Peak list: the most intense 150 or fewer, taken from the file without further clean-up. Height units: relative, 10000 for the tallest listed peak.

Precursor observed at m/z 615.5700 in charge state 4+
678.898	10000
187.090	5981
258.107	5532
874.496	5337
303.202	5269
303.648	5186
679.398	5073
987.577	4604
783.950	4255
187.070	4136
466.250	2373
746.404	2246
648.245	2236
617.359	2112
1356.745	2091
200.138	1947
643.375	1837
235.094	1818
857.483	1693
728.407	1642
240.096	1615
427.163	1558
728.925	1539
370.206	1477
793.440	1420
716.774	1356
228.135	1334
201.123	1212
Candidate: MMDAAAGVEQVAANIIKEAKDGVK [90%]
PTMs: none
Formula: C104H179N29O35S2
Error: -2.1 ppm
Intensity explained: 70%
Bond coverage: 8 of 23
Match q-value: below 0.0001
Species: Streptococcus mutans
Peak annotations:
* 303.202 = y(3)
* 617.359 = y(6)
* 746.404 = y(7)
* 874.496 = y(8)
* 987.577 = y(9)
* 643.375 = y(12) 2+
* 678.898 = y(13) 2+
* 648.245 = b(7)
* 783.950 = y(15)-NH3 2+
* 235.094 = a(2)
* 187.070 = internal DA
* 200.138 = internal AK
* 228.135 = internal QV
* 240.096 = internal EQ-H2O
* 258.107 = internal EQ
* 370.206 = internal QVAA
* 679.398 = y(13) 2+ M+1

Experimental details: Biological source: Streptococcus mutans serotype C. Sample conditions: material: cytoplasmic membrane; medium: Terleckyj defined medium; genotype: sfp deletion. Peptides were generated by digestion with trypsin. Note that the instrument was Q Exactive HF.